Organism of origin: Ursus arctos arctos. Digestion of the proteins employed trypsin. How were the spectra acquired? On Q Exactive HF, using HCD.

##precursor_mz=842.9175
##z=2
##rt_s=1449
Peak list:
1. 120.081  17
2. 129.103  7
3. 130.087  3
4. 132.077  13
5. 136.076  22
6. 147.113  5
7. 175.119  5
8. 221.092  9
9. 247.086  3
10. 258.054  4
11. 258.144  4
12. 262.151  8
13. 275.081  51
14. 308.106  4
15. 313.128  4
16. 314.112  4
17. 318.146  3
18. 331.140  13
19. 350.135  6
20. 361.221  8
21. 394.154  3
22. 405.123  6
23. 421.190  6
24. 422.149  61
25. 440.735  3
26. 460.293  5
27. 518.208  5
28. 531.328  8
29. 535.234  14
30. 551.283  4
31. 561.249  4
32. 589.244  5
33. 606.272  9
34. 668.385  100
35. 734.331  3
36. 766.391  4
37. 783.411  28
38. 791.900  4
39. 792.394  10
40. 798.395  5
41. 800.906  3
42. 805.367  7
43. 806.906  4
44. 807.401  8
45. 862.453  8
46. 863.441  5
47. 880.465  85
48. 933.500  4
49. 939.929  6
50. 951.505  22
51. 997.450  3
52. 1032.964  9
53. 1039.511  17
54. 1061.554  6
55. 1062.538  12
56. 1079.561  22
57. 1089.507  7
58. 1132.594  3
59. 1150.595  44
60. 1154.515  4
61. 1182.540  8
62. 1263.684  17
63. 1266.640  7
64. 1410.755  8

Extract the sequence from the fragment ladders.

A neutral mass of 1683.820 Da follows from the precursor at m/z 842.9175 with charge 2+.

Here is the y series, read from the C-terminus and starting from water plus a proton (19.018):
y1 175.119: +156.101 = R
y2 262.151: +87.032 = S
y3 361.221: +99.070 = V
y4 460.293: +99.072 = V
y5 531.328: +71.035 = A
y6 668.385: +137.057 = H
y7 783.411: +115.026 = perhaps D
y8 880.465: +97.054 = P
y9 951.505: +71.040 = A
y10 1079.561: +128.056 = Q
y11 1150.595: +71.034 = A
y12 1263.684: +113.089 = L/I
y13 1410.755: +147.071 = F
Delta mass, final y ion to intact peptide (MH+): 274.07 = a gap, perhaps C(+57.02) + N

b series | from N-terminus | start H+ (1.007):
b2 275.081: +274.074 = a gap, perhaps C(+57.02) + N
b3 422.149: +147.068 = F
b4 535.234: +113.085 = L/I
b5 606.272: +71.038 = A
b6 734.331: +128.059 = Q
b7 805.367: +71.036 = A
b(n) 1154.515: +349.148 = a gap, perhaps W + Y

These singly charged ions give only part of the sequence: <274.074>FLAQAP<115.026>HAVVSR. Leu and Ile weigh the same, so both are written L.

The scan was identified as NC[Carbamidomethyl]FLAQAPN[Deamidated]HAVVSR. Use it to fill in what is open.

Gap 274.074 -> NC[Carbamidomethyl] (274.074)
Gap 115.026 -> N[Deamidated] (115.027)
The whole peptide comes to 1683.815 Da, against 1683.820 measured.

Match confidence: firm
Assigned peaks: 120.081 is imm F | 175.119 is y1 | 247.086 is a2 | 258.054 is b2-NH3 | 262.151 is y2 | 275.081 is b2 | 308.106 is int. C[Carbamidomethyl]F | 361.221 is y3 | 394.154 is a3 | 405.123 is b3-NH3 | 421.190 is int. C[Carbamidomethyl]FL | 422.149 is b3 | 440.735 is y8++ | 460.293 is y4 | 518.208 is b4-NH3 | 531.328 is y5 | 535.234 is b4 | 589.244 is b5-NH3 | 606.272 is b5 | 668.385 is y6 | 734.331 is b6 | 766.391 is y7-NH3 | 783.411 is y7 | 805.367 is b7 | 862.453 is y8-H2O | 863.441 is y8-NH3 | 880.465 is y8 | 933.500 is y9-H2O | 951.505 is y9 | 1061.554 is y10-H2O | 1062.538 is y10-NH3 | 1079.561 is y10 | 1132.594 is y11-H2O | 1150.595 is y11 | 1154.515 is b10 | 1263.684 is y12 | 1410.755 is y13